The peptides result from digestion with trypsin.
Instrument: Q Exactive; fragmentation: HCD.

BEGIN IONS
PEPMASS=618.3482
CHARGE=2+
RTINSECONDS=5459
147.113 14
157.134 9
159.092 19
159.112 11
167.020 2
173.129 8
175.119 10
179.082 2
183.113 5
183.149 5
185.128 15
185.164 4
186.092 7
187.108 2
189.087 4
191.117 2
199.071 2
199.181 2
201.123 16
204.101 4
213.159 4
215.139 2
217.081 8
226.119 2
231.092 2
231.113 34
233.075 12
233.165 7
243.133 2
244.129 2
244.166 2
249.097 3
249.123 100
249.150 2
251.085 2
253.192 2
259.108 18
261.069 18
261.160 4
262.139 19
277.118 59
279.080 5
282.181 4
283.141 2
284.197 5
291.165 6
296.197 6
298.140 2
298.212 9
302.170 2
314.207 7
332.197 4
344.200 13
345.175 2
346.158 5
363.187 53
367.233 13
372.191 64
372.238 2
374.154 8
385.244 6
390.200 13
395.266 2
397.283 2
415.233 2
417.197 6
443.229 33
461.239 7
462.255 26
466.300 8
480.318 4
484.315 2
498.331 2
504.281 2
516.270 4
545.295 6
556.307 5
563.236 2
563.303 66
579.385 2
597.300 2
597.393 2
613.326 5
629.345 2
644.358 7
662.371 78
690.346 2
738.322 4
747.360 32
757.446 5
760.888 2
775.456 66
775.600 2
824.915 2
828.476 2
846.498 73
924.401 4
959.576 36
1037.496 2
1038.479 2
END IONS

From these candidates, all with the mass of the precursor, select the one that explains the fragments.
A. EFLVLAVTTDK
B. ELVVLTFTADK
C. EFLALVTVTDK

EFLALVTVTDK, choice C.

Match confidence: near certain
Peak identities:
y1 147.113
internal LA-CO 157.134
internal VT-CO 173.129
internal VT-H2O 183.113
internal LA 185.128
internal LV-CO 185.164
internal TD-CO 189.087
internal TD-H2O 199.071
internal VT 201.123
internal LV 213.159
internal TD 217.081
internal FL-CO 233.165
y2-H2O 244.129
a2 249.123
b2-H2O 259.108
internal FL 261.160
y2 262.139
b2 277.118
internal ALV 284.197
internal LVT-H2O 296.197
internal LAL 298.212
internal TVT 302.170
internal LVT 314.207
internal FLA 332.197
y3-H2O 345.175
y3-NH3 346.158
y3 363.187
b3-H2O 372.191
internal ALVT 385.244
b3 390.200
internal LALV 397.283
y8-NH3^2 415.233
internal TVTD 417.197
b4-H2O 443.229
b4 461.239
y4 462.255
y5-H2O 545.295
b5-H2O 556.307
y5 563.303
y6-H2O 644.358
y6 662.371
y7-H2O 757.446
y7 775.456
y8-H2O 828.476
y8 846.498
y9 959.576